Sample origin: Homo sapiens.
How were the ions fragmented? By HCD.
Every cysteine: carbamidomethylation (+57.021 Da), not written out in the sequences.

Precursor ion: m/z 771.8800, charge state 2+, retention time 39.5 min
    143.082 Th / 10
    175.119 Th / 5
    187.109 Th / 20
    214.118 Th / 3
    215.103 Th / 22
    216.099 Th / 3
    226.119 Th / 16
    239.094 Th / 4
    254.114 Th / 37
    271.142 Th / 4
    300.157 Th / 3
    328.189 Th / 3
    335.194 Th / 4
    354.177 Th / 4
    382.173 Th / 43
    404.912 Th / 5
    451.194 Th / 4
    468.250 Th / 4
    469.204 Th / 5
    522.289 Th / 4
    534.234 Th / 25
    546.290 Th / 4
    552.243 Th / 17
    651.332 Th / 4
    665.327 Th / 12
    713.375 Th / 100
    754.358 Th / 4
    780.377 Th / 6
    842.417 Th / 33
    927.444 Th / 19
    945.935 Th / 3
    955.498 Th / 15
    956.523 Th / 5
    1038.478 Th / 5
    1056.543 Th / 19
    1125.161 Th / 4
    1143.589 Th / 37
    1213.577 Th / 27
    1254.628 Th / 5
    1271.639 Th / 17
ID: [Acetyl]-TQQSTLEPGPTWR
Match probability: 90%
Chemical formula: C67H103N19O23 | Taxon: Homo sapiens
Explained peaks: y1 = 175.119, internal QS = 216.099, b2-H2O = 254.114, b3-H2O = 382.173, b4-H2O = 469.204, y6 = 713.375, y7 = 842.417, b8 = 927.444, y8 = 955.498, y9 = 1056.543, y10 = 1143.589, y11 = 1271.639